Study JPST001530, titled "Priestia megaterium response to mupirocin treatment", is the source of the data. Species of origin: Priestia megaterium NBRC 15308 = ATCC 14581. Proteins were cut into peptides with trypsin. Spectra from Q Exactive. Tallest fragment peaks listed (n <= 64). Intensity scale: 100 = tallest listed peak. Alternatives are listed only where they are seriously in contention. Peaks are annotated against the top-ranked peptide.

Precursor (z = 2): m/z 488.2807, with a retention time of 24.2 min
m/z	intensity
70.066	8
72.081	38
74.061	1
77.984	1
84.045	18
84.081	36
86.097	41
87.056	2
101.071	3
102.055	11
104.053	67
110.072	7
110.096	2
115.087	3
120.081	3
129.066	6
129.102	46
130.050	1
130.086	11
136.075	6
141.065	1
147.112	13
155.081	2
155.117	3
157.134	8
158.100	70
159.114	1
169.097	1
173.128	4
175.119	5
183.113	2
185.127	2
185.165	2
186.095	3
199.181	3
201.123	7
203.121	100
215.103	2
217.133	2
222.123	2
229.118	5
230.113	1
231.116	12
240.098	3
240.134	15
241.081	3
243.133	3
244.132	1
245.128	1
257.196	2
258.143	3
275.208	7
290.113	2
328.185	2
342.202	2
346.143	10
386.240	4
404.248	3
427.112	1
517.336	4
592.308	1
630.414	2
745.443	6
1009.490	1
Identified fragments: 147.112 is y(1), 275.208 is y(2), 404.248 is y(3), 517.336 is y(4), 630.414 is y(5), 745.443 is y(6), 231.116 is b(2), 346.143 is b(3), 129.102 is y(1)-H2O, 130.086 is y(1)-NH3, 257.196 is y(2)-H2O, 386.240 is y(3)-H2O, 203.121 is a(2), 201.123 is int DL-CO, 215.103 is int VD, 229.118 is int DL, 240.134 is int EK-H2O, 243.133 is int IE, 258.143 is int EK, 328.185 is int VDL, 342.202 is int DLI, 72.081 is immonium V, 84.045 is immonium E-H2O, 84.081 is immonium K-NH3, 86.097 is immonium L/I, 102.055 is immonium E, 104.053 is immonium M
Likeliest peptide: MVDLIEKK (0.65); else MVDIIEKK (0.25); else MVDLLEKK (0.05)
Precursor neutral mass: 974.547 Da